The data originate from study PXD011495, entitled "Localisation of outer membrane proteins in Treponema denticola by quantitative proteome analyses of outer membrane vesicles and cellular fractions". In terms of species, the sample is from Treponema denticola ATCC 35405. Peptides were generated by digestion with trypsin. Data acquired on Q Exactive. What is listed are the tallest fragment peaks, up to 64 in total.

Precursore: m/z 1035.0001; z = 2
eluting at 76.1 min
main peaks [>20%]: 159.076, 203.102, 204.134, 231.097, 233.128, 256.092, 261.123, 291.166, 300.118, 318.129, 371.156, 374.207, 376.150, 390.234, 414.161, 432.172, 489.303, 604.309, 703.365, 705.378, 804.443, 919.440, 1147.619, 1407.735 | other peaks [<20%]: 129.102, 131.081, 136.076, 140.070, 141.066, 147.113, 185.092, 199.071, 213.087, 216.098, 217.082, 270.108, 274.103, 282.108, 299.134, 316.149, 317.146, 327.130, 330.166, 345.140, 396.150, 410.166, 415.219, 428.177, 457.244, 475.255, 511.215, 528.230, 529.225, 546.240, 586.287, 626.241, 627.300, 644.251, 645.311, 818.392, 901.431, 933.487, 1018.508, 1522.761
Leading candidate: TESAGTDPYITEVTDVVSGK [0.99]
Modified residues: none | Mass error: +0.4 ppm | Share of listed intensity explained: 75% | Stretches of unproven order: T1-E2, A4-T6, P8-Y9, I10-T11, T14-D15
Marked peaks: y1-H2O (129.102); internal SA-CO (131.081); imm(Y) (136.076); internal SA-H2O (141.066); y1 (147.113); internal SA (159.076); internal ES-H2O (199.071); a2 (203.102); y2 (204.134); b2-H2O (213.087); internal SAG (216.098); internal ES (217.082); b2 (231.097); internal PY-CO (233.128); internal GTD-H2O (256.092); internal PY (261.123); internal GTD (274.103); y3 (291.166); b3-H2O (300.118); internal VTD (316.149); internal SAGT (317.146); b3 (318.129); internal TEV (330.166); internal ESAG (345.140); b4-H2O (371.156); internal PYI (374.207); internal DPY (376.150); y4 (390.234); internal VTDV (415.219); b5-H2O (428.177); internal PYIT (475.255); y5 (489.303); b6-H2O (529.225); b7-H2O (644.251); internal PYITEV (703.365); y7 (705.378); y8 (804.443); y9 (933.487); y11 (1147.619); y13 (1407.735); y14 (1522.761)